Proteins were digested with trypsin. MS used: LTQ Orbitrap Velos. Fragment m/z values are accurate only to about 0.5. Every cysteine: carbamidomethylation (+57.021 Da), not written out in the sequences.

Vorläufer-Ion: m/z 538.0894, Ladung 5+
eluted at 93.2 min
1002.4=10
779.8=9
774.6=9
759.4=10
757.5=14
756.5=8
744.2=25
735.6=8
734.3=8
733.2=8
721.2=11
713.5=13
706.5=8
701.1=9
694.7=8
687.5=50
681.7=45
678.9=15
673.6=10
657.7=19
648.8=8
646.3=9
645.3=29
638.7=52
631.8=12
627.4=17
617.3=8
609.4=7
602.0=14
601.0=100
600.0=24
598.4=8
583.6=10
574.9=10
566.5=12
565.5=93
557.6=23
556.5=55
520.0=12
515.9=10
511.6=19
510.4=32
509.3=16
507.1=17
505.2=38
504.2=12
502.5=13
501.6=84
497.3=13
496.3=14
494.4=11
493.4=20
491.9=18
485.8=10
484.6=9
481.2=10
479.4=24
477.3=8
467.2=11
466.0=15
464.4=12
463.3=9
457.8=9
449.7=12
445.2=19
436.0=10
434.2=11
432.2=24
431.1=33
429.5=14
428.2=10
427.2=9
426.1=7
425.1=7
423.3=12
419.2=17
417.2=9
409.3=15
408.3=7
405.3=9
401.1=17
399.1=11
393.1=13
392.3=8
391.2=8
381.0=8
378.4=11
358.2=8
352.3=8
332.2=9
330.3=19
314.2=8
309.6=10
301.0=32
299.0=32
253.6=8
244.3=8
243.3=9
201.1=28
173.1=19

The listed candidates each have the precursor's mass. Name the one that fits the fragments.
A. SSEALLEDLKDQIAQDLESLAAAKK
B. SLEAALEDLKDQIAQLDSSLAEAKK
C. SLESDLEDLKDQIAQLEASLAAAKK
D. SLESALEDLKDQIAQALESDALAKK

Answer: C, SLESDLEDLKDQIAQLEASLAAAKK. How many b and y ions match? 10 for A, 9 for B, 26 for C and 10 for D.

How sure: firm
Ions assigned:
ion	m/z
y8	759.4
y11(2+)	565.5
y12(2+)	601.0
y13(2+)	657.7
y18(3+)	638.7
y19(3+)	681.7
b2	201.1
b3	330.3
b6	645.3
b9	1002.4
b12(2+)	687.5
b7-18	756.5
a2	173.1
a6	617.3
y4 or b4	417.2
b6 13C	646.3